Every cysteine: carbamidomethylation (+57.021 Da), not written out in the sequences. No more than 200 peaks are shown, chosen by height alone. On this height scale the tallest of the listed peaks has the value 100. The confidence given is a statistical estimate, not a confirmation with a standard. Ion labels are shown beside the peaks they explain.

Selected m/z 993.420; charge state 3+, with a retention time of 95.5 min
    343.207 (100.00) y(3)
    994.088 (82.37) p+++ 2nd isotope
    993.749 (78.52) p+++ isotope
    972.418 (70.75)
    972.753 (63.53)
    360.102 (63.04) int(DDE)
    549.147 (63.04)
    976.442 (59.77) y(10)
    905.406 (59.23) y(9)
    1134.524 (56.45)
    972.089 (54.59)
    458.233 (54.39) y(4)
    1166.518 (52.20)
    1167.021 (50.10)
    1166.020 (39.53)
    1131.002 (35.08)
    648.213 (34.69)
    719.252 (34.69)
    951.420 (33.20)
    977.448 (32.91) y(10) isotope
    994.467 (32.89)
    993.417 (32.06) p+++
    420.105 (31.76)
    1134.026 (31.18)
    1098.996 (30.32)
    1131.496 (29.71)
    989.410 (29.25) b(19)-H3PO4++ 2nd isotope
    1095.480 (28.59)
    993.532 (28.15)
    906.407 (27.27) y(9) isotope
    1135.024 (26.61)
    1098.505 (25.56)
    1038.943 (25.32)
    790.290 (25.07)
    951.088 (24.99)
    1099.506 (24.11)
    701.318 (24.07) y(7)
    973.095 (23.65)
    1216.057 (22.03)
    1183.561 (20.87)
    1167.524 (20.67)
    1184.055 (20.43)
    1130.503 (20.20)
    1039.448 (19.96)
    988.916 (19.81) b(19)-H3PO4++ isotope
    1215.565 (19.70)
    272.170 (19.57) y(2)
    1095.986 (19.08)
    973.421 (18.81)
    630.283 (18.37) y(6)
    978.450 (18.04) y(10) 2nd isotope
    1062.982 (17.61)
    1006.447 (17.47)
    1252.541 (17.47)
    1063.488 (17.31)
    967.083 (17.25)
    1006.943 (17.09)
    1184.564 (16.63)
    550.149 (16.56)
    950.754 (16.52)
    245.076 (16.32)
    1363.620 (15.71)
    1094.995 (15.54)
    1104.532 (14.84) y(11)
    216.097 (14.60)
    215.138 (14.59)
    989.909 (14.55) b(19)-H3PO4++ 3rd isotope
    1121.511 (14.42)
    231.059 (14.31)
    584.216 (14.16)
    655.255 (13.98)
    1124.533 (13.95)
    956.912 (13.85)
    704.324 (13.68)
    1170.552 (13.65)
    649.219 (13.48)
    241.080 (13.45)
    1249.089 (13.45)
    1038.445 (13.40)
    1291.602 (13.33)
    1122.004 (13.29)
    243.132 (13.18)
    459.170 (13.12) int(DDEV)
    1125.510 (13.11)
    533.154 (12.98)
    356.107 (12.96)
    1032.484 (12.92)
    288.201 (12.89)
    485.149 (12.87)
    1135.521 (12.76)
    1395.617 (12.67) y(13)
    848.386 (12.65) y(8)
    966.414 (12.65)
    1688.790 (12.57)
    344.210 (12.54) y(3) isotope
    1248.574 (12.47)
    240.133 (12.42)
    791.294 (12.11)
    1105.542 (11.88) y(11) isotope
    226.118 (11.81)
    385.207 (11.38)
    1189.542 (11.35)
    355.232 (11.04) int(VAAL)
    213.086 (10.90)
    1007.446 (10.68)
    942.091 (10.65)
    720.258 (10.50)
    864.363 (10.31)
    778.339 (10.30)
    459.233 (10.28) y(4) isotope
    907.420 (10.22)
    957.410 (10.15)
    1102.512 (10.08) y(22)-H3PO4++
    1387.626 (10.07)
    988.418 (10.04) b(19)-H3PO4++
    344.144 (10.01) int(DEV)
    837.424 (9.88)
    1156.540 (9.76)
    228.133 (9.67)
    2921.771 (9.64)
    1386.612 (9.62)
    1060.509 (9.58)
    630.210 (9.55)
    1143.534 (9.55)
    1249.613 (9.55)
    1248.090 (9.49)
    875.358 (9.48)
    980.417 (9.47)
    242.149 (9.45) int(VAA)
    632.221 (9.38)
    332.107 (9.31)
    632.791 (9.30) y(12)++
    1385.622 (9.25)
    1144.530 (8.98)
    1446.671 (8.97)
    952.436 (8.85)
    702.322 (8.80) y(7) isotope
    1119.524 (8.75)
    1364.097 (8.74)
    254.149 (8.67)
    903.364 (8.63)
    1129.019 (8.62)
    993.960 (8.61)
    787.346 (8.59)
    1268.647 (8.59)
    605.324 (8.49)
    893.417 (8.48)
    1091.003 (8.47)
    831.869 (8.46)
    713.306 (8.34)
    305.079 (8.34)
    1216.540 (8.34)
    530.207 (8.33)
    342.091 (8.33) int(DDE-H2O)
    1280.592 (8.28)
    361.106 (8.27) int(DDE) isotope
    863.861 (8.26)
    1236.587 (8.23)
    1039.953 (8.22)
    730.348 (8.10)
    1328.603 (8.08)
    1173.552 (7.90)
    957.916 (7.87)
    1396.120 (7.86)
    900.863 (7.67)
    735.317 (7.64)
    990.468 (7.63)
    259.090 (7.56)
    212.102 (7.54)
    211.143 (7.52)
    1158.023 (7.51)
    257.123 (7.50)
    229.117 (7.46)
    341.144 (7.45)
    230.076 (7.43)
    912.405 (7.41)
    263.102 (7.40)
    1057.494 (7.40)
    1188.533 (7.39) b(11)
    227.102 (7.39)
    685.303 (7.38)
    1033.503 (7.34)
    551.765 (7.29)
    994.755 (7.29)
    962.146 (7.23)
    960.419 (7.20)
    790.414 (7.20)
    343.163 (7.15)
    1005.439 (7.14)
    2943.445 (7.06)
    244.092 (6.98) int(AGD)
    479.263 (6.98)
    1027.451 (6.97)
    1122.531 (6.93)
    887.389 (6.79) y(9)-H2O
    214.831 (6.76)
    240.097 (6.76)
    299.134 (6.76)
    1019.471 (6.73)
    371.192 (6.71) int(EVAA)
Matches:
- M[Oxidation]DDEVAALVIDNGS[Phospho]GMCKAGFAGDDAPR - 0.60
- MDDEVAALVIDNGS[Phospho]GM[Oxidation]CKAGFAGDDAPR - 0.30
Same sequence; the site is what is uncertain.

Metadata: The study's record names Homo sapiens and Doryteuthis pealeii. Protein cleavage by trypsin. Recorded with HCD fragmentation (instrument: Orbitrap Exploris 480).